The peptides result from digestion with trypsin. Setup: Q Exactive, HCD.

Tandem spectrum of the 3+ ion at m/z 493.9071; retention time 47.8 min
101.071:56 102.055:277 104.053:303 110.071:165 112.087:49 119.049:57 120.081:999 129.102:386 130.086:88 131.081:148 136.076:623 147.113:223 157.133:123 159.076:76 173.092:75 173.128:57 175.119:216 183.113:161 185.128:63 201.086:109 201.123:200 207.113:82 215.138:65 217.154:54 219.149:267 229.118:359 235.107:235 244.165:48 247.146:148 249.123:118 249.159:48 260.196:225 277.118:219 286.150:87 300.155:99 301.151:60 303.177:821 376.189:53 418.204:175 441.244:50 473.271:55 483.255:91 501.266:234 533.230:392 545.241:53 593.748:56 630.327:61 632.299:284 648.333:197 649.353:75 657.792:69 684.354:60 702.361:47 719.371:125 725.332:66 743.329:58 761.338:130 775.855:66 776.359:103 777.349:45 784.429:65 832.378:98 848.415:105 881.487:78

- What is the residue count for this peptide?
  Length: 13 residues.

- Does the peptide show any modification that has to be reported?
  Yes, this peptide has deamidation on N3.

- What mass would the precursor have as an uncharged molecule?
  1478.699 Da, i.e. (m/z − 1.00728) × 3.

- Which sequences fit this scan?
  1) KGN(deam)SLFAEVDDQR (high, 95%)

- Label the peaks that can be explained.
  175.119 y(1) +R; 303.177 y(2) +Q; 418.204 y(3) +D; 533.230 y(4) +D; 632.299 y(5) +V; 761.338 y(6) +E; 832.378 y(7) +A; 301.151 b(3) +KGN(deam); 501.266 b(5) +SL; 648.333 b(6) +F; 719.371 b(7) +A; 848.415 b(8) +E; 286.150 y(2)-NH3; 743.329 y(6)-H2O; 483.255 b(5)-H2O; 630.327 b(6)-H2O; 473.271 a(5); 173.092 internal AE-CO; 173.128 internal SL-CO; 183.113 internal SL-H2O; 201.086 internal AE; 201.123 internal SL; 229.118 internal EV; 300.155 internal AEV; 101.071 imm Q; 102.055 imm E; 112.087 imm R-NH3; 120.081 imm F